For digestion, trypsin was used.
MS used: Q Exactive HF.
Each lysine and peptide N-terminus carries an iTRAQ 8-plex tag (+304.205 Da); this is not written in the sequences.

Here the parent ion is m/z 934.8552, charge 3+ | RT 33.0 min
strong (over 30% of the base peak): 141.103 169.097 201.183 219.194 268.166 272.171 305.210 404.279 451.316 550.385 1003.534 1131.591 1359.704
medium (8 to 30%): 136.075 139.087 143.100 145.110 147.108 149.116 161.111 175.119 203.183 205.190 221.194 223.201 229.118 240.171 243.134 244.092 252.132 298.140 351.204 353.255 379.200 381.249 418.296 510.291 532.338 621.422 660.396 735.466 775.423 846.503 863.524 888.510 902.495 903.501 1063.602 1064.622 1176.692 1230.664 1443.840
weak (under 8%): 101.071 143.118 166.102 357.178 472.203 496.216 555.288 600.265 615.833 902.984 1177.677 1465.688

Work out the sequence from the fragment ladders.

Precursor (3+) at m/z 934.8552: neutral mass 2801.544 Da.

y ladder as read from the C-terminus, with water plus a proton (19.018) as the base:
y1 451.316: +432.298 = K(+304.21)
y2 550.385: +99.069 = V
y3 621.422: +71.037 = A
y4 735.466: +114.044 = N
y5 863.524: +128.058 = Q
y7 1063.602: +200.078 = possibly A + E, or C + P (order not shown)
y8 1176.692: +113.090 = L/I
y(n) 1443.840: +267.148 = an unread stretch
What remains between the final y ion and the whole peptide (MH+)? 1358.71 = an unread stretch

We read the b series from the N-terminus, starting from a proton (1.007):
b1 404.279: +403.272 = V with the terminal +304.21
b2 532.338: +128.059 = Q
b3 660.396: +128.058 = Q
b4 775.423: +115.027 = D
b5 888.510: +113.087 = L/I
b6 1003.534: +115.024 = D
b7 1131.591: +128.057 = Q
b8 1230.664: +99.073 = V
b9 1359.704: +129.040 = E

Sequence with mass gaps: VQQDLDQVE<267.148>L<200.078>QNAVK. L = Leu or Ile.

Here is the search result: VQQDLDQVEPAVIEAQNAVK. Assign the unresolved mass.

PAV accounts for the 267.148 gap (calc. 267.158).
EA accounts for the 200.078 gap (calc. 200.080).
Total: 2801.538 Da calculated, 2801.544 Da from the precursor.

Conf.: 0.99
Peak annotations:
imm. Q 101.07
int(PA-CO) 141.10
int(PA) 169.10
int(DL) 229.12
int(IE) 243.13
int(QD) 244.09
int(PAV) 268.17
int(EPA) 298.14
tag ion 305.21
int(QDL) 357.18
int(PAVI) 381.25
b1 404.28
y1 451.32
int(QDLD) 472.20
int(PAVIE) 510.29
b2 532.34
y2 550.39
y3 621.42
b3 660.40
y4 735.47
b4 775.42
y5-NH3 846.50
y5 863.52
b5 888.51
b6 1003.53
y7 1063.60
b7 1131.59
y8 1176.69
b8 1230.66
b9 1359.70
y11 1443.84